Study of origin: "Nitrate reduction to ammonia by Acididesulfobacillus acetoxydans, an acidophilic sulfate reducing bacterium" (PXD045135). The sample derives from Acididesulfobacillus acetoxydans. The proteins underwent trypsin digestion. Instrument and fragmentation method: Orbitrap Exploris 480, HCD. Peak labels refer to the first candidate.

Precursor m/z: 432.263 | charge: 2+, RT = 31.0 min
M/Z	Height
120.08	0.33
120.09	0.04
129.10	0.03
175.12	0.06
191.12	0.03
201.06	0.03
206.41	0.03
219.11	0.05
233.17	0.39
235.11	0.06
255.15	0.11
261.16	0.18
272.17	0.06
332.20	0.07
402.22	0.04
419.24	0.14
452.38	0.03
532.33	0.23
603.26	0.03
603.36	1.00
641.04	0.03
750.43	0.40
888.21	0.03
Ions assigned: 175.12 y1, 272.17 y2, 419.24 y3, 532.33 y4, 603.36 y5, 750.43 y6, 261.16 b2, 332.20 b3, 255.15 y2-NH3, 402.22 y3-NH3, 233.17 a2, 191.12 int FA-CO, 219.11 int FA, 120.08 imm(F)
Rank 1: IFAIFPR
Assignment confidence: very strong
Not ruled out: none
PTMs: none
Matched intensity: 91%
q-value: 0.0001
From protein: ABC transporter (DEACI_0431, A0A8S0WE29)
Neutral mass: 862.511 Da
Stretches of unproven order: none